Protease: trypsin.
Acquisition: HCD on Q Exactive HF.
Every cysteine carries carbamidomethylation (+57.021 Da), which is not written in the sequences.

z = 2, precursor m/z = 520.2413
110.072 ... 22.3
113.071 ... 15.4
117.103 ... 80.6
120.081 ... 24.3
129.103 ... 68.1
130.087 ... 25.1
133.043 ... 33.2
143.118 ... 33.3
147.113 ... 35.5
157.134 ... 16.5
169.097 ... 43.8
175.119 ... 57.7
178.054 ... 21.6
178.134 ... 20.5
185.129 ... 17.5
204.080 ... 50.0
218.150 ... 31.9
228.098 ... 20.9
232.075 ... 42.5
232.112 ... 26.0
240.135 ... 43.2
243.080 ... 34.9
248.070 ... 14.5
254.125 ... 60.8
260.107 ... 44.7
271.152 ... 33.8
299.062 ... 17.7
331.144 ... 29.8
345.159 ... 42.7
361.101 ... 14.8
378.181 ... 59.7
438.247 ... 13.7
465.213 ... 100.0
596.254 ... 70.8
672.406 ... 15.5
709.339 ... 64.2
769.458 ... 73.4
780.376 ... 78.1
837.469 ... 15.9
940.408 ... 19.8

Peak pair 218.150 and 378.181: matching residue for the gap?
The interval measures 160.031 and matches cysteine (C) with carbamidomethylation, residue mass 160.031.

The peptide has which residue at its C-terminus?
K = lysine.

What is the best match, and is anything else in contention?
VCALMSCAK
Posterior probability: 0.99
Other candidates: none in contention

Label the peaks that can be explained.
129.103 -> y1-H2O, 130.087 -> y1-NH3, 133.043 -> immonium C(cam), 147.113 -> y1, 218.150 -> y2, 232.112 -> a2, 260.107 -> b2, 331.144 -> b3, 345.159 -> internal-CAL, 378.181 -> y3, 465.213 -> y4, 596.254 -> y5, 709.339 -> y6, 780.376 -> y7, 940.408 -> y8

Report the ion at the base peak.
m/z 465.213 is assigned as y4, that is, the last 4 residues (SCAK), charge 1+.

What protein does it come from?
Aldo-keto reductase family 1 member B1 (Akr1b1, P45376), residues 298 to 306.

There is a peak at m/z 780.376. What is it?
The signal at m/z 780.376 is annotated y7: the last 7 residues (ALMSCAK), charge 1+.